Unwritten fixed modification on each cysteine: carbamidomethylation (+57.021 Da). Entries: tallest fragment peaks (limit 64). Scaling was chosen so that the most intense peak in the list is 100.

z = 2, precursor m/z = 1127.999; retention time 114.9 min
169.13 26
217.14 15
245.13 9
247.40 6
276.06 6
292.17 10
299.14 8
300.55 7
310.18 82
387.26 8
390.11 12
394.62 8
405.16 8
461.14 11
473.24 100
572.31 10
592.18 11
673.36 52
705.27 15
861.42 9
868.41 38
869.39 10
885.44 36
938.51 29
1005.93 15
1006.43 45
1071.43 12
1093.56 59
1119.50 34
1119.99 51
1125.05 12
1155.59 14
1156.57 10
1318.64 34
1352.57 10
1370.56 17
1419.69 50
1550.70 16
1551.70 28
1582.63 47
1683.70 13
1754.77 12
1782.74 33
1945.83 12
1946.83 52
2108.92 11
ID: LMCDNAMTYNRPDTVYYK
Chance of being right: 99%
Other candidates: none
Modifications: only the fixed ones
Monoisotopic mass: 2253.9857 Da
Matched intensity: 63%
Observed mass: 2253.983 Da
Ions assigned:
* 217.14 = a2
* 245.13 = b2
* 276.06 = internal CD
* 292.17 = y2-H2O
* 310.18 = y2
* 390.11 = internal CDN
* 405.16 = b3
* 461.14 = internal CDNA
* 473.24 = y3
* 572.31 = y4
* 673.36 = y5
* 705.27 = b6
* 868.41 = y14^2+
* 885.44 = y7
* 1005.93 = y16^2+
* 1119.50 = precursor-NH3^2+
* 1155.59 = y9
* 1318.64 = y10
* 1352.57 = b11-H2O
* 1370.56 = b11
* 1419.69 = y11
* 1582.63 = b13
* 1683.70 = b14
* 1754.77 = a15
* 1782.74 = b15
* 1945.83 = b16
* 2108.92 = b17

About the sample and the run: In terms of species, the sample is from Homo sapiens. Conditions of this sample: strain: LoVo. Digest: trypsin. The method of fragmentation was HCD.